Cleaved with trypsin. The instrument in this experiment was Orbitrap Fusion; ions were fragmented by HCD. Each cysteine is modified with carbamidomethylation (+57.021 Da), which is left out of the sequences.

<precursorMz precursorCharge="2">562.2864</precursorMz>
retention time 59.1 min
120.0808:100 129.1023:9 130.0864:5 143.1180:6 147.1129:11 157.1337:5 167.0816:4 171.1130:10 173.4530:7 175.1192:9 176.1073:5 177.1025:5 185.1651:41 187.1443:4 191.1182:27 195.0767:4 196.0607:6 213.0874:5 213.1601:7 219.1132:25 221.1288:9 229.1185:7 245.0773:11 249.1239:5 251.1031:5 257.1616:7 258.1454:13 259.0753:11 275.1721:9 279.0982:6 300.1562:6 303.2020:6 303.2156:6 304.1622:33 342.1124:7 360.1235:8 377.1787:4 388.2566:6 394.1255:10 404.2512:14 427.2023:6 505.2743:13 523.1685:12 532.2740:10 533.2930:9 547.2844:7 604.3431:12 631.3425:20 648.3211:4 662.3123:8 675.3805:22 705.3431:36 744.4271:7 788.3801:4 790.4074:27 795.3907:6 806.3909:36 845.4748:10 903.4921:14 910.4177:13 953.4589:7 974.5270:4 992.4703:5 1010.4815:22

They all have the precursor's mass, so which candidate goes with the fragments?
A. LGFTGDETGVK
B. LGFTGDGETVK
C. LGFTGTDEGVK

A (LGFTGDETGVK).

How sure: high, 99%
Assignments:
147.1129 y1
303.2020 y3
404.2512 y4
533.2930 y5
648.3211 y6
705.3431 y7
806.3909 y8
953.4589 y9
1010.4815 y10
171.1130 b2
129.1023 y1-H2O
130.0864 y1-NH3
258.1454 y5-H2O^2
788.3801 y8-H2O
992.4703 y10-H2O
143.1180 a2
120.0808 immonium F
Likely co-fragmented peptide: FALDAVSDRK, charge 2, m/z 561.30; its peaks: b2 219.1132, y2 303.2156, y4 505.2743, y5 604.3431, y6 675.3805, y7 790.4074, y8 903.4921, y9 974.5270